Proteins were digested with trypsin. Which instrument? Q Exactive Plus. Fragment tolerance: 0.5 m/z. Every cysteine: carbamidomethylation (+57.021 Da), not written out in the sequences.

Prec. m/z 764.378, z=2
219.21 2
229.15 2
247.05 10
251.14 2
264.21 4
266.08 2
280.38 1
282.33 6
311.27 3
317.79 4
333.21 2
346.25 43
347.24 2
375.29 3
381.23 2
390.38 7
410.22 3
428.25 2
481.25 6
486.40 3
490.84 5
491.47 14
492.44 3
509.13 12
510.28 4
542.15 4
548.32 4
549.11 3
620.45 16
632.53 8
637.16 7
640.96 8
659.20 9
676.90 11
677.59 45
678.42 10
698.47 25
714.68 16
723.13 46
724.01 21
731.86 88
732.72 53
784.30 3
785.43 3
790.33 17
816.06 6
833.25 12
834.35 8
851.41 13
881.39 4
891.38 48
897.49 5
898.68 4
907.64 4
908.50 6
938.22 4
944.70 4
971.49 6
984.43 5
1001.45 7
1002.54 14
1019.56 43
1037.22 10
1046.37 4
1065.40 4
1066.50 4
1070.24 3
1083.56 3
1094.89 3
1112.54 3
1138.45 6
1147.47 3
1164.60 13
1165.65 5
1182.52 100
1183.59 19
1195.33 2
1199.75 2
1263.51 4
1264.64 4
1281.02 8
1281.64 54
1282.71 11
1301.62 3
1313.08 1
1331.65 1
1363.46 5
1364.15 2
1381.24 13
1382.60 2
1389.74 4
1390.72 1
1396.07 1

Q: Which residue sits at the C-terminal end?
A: Lysine, written K.

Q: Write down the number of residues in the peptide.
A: Length: 13 residues.

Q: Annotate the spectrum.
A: [(333.21, "y2"), (390.38, "y3"), (491.47, "y4"), (677.59, "y6"), (790.33, "y7"), (891.38, "y8"), (1019.56, "y9"), (1182.52, "y10"), (1281.64, "y11"), (247.05, "b2"), (346.25, "b3"), (509.13, "b4"), (637.16, "b5"), (851.41, "b7"), (908.50, "b8"), (1138.45, "b10"), (659.20, "y6-H2O"), (1001.45, "y9-H2O"), (1002.54, "y9-NH3"), (1164.60, "y10-H2O"), (1264.64, "y11-NH3"), (632.53, "y11-H2O 2+"), (229.15, "b2-H2O"), (833.25, "b7-H2O"), (219.21, "a2"), (481.25, "a4"), (620.45, "y5 or b5-NH3"), (492.44, "y4 isotope"), (678.42, "y6 isotope"), (1183.59, "y10 isotope"), (1282.71, "y11 isotope")]

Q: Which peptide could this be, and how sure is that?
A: M(ox)VVYQTIGETGWK (prob. 0.99)

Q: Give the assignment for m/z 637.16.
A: What appears at m/z 637.16 is b5, namely the first 5 residues (MVVYQ), charge 1+.

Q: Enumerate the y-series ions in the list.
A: y2, y3, y4, y6, y7, y8, y9, y10 and y11.